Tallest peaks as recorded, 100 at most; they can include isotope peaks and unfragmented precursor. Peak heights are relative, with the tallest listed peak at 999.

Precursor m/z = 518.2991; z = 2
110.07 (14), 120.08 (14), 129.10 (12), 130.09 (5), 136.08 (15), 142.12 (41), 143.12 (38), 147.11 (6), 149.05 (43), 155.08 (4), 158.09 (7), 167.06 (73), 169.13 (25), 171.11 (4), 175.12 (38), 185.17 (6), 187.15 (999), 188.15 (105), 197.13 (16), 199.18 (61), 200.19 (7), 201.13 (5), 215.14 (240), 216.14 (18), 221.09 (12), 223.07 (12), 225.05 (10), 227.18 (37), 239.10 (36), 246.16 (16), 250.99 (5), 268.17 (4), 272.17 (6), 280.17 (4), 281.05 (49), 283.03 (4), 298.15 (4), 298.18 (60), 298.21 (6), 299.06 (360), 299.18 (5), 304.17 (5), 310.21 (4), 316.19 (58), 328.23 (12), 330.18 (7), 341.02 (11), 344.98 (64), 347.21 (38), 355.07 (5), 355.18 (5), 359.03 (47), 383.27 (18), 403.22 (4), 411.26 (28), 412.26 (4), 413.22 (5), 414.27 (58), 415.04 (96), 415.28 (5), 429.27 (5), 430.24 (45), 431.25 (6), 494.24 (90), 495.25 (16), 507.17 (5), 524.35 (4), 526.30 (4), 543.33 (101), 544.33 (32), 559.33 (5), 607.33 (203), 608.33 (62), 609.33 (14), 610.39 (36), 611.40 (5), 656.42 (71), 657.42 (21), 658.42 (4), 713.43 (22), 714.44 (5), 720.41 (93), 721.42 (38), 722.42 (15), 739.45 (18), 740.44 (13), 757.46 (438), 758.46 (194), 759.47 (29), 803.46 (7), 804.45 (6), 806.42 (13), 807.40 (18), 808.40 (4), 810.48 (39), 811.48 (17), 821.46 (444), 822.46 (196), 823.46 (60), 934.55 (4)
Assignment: TITLLM(+15.99)TAR
Match confidence: 0.99
Mods: oxidation on M6
Formula: C44H82N12O14S
Error: +4.1 ppm
Intensity explained: 74%
Backbone bonds with an ion: 8 of 8
Source protein: Urokinase plasminogen activator surface receptor (PLAUR, Q03405)
Observed mass: 1034.584 Da
Residues whose order the peaks leave open: none
Matched peaks: 175.12 -> y1, 246.16 -> y2, 347.21 -> y3, 494.24 -> y4, 607.33 -> y5, 304.17 -> y5++, 720.41 -> y6, 821.46 -> y7, 934.55 -> y8, 215.14 -> b2, 316.19 -> b3, 429.27 -> b4, 158.09 -> y1-NH3, 330.18 -> y3-NH3, 430.24 -> y4-CH4SO, 543.33 -> y5-CH4SO, 272.17 -> y5-CH4SO++, 656.42 -> y6-CH4SO, 757.46 -> y7-CH4SO, 197.13 -> b2-H2O, 298.18 -> b3-H2O, 411.26 -> b4-H2O, 524.35 -> b5-H2O, 187.15 -> a2, 199.18 -> internal LL-CO, 227.18 -> internal LL, 310.21 -> internal ITL-H2O, 328.23 -> internal ITL, 188.15 -> a2 13C, 200.19 -> internal LL-CO 13C, 216.14 -> b2 13C, 431.25 -> y4-CH4SO 13C, 495.25 -> y4 13C, 544.33 -> y5-CH4SO 13C, 608.33 -> y5 13C, 609.33 -> y5 13C2, 657.42 -> y6-CH4SO 13C, 721.42 -> y6 13C, 722.42 -> y6 13C2, 758.46 -> y7-CH4SO 13C, 759.47 -> y7-CH4SO 13C2, 822.46 -> y7 13C, 823.46 -> y7 13C2

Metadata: Biological source: Homo sapiens. MS2 fragmentation method: HCD.